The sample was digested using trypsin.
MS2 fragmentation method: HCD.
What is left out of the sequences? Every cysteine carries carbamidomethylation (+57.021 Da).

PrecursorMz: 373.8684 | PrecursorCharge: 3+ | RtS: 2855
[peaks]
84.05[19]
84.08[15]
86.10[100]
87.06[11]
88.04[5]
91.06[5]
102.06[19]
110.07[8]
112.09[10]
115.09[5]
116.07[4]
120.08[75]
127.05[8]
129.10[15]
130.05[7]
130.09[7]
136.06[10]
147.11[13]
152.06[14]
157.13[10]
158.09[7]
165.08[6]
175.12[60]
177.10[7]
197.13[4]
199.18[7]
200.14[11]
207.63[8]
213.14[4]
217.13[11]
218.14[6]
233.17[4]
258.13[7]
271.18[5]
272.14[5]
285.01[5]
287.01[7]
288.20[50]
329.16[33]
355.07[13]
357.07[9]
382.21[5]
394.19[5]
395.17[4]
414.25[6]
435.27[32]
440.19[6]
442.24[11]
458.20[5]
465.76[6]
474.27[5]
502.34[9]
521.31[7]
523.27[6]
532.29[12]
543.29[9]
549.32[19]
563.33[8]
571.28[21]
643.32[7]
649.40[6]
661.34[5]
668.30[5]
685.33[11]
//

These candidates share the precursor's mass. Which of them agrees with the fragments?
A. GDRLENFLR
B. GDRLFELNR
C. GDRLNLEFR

A fits best. Matched b and y ions by option: 11 for A, 5 for B and 5 for C.

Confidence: confident, 99%
Peak annotations: 86.10 = immonium L/I; 120.08 = immonium F; 175.12 = y1; 288.20 = y2; 329.16 = b3; 435.27 = y3; 571.28 = b5; 549.32 = y4; 84.05 = immonium E-H2O; 102.06 = immonium E; 532.29 = y4-NH3; 685.33 = b6; 442.24 = b4; 87.06 = immonium N; 112.09 = immonium R-NH3; 543.29 = a5; 158.09 = y1-NH3; 165.08 = b3++; 523.27 = y8-NH3++; 465.76 = y7-NH3++; 218.14 = y3++; 271.18 = y2-NH3; 661.34 = y5-NH3; 88.04 = immonium D; 668.30 = b6-NH3; 474.27 = y7++